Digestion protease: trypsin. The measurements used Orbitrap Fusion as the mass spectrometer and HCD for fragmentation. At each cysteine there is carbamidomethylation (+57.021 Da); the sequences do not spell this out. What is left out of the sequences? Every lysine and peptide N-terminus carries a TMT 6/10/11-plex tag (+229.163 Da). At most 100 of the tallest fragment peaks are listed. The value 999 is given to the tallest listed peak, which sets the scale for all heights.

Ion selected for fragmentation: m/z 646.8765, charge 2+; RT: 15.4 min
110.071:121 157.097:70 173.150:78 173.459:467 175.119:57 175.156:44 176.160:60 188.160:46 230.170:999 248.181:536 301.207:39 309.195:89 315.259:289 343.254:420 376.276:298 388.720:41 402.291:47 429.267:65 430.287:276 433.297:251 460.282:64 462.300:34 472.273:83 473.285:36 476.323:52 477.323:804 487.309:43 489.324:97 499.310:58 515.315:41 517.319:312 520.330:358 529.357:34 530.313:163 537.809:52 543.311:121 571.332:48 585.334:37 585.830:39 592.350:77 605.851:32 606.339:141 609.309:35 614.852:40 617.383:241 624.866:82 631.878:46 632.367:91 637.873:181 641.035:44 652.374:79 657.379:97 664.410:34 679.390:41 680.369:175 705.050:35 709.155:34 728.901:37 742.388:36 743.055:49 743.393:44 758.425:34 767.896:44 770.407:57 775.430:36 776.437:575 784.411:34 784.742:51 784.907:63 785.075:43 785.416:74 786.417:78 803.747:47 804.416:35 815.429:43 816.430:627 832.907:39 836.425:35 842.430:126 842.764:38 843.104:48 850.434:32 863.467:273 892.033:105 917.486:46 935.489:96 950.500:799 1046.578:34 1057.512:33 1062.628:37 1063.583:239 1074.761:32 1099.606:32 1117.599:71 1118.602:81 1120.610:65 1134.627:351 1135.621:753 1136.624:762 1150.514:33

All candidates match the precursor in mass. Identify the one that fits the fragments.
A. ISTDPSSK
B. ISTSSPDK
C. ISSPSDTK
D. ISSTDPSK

Select C (ISSPSDTK). The counts of b and y ions that match are 6 for A, 6 for B, 12 for C and 9 for D.

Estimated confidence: fairly confident
Other possibilities: LSSPSDTK, doubtful
What each peak is, taking the likeliest candidate: whole tag 230.170, a1 315.259, b1 343.254, y1 376.276, y5++ 388.720, a2 402.291, b2 430.287, y2 477.323, a3 489.324, b3-H2O 499.310, b3 517.319, y3 592.350, prec-H2O++ 637.873, y5-H2O 758.425, y5 776.437, b6 816.430, y6 863.467, b7 917.486, y7 950.500